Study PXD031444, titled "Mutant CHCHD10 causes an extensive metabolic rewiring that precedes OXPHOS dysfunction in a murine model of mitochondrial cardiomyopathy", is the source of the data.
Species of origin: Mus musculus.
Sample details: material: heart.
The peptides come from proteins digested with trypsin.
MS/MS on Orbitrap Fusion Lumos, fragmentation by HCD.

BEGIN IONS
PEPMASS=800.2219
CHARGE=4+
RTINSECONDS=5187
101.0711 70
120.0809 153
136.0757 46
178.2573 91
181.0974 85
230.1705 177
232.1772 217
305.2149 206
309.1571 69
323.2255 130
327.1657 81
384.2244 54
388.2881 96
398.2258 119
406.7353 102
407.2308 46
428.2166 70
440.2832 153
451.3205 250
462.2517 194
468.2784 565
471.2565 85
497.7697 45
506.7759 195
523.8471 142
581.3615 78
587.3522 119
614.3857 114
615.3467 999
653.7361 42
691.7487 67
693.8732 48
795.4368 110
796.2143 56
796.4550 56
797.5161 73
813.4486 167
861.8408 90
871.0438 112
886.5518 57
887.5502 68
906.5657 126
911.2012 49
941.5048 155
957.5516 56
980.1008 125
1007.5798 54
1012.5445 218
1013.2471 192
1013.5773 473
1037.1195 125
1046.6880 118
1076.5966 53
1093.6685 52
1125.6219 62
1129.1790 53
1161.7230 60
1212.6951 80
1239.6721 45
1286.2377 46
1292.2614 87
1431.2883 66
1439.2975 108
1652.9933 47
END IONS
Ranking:
1) (tmtpro)-YFPTQALNFAFK(tmtpro)DK(tmtpro)YK(tmtpro) 99%
Modifications: a TMTpro tag on the N-terminus, a TMTpro tag on K12, a TMTpro tag on K14 and a TMTpro tag on K16
Formula: C129[13C]28H237N25[15N]8O36
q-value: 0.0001
Ion assignments: y1 at 451.3205; y2 at 614.3857; y3 at 1046.6880; y3^2+ at 523.8471; y4 at 1161.7230; y4^2+ at 581.3615; y5^2+ at 797.5161; y6^2+ at 871.0438; y7^2+ at 906.5657; y8^2+ at 980.1008; y8^3+ at 653.7361; y9^2+ at 1037.1195; y9^3+ at 691.7487; y10^2+ at 1093.6685; y11^2+ at 1129.1790; y14^2+ at 1292.2614; y14^3+ at 861.8408; b1 at 468.2784; b2 at 615.3467; b4 at 813.4486; b5 at 941.5048; b6 at 1012.5445; b7 at 1125.6219; b8 at 1239.6721; b13^2+ at 1076.5966; b4-H2O at 795.4368; a1 at 440.2832; a2 at 587.3522; internal-PTQ-H2O at 309.1571; internal-PTQ at 327.1657; imm(Q) at 101.0711; imm(F) at 120.0809; imm(Y) at 136.0757; whole tag at 305.2149